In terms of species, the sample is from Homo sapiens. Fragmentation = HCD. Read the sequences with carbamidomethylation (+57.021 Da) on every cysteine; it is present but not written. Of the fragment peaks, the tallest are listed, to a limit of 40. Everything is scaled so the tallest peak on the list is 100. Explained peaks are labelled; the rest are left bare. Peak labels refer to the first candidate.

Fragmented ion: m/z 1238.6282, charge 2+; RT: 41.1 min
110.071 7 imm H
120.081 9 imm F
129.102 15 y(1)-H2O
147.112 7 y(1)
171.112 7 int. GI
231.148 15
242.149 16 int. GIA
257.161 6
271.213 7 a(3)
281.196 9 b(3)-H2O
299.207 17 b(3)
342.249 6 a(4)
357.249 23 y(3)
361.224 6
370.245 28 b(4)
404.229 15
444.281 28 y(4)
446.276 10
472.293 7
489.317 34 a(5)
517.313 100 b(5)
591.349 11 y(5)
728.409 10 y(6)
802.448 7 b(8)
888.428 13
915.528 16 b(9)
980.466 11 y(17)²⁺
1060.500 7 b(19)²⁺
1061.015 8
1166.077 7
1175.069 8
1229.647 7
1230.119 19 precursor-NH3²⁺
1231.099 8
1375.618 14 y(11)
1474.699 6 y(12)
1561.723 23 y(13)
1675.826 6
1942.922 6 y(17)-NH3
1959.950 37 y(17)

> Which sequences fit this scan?
1) KGIAFPTSISVNNCVCHFSPLK [99%]

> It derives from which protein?
Proliferation-associated protein 2G4 (PA2G4, Q9UQ80), residues 72 to 93.

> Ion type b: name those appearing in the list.
b3, b4, b5, b8, b9 and b19.

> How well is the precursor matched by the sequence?
Taking 1238.6274 as the calculated m/z, the error equals +0.6 ppm.

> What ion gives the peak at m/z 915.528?
At m/z 915.528: b(9), corresponding to the first 9 residues (KGIAFPTSI), charge 1+.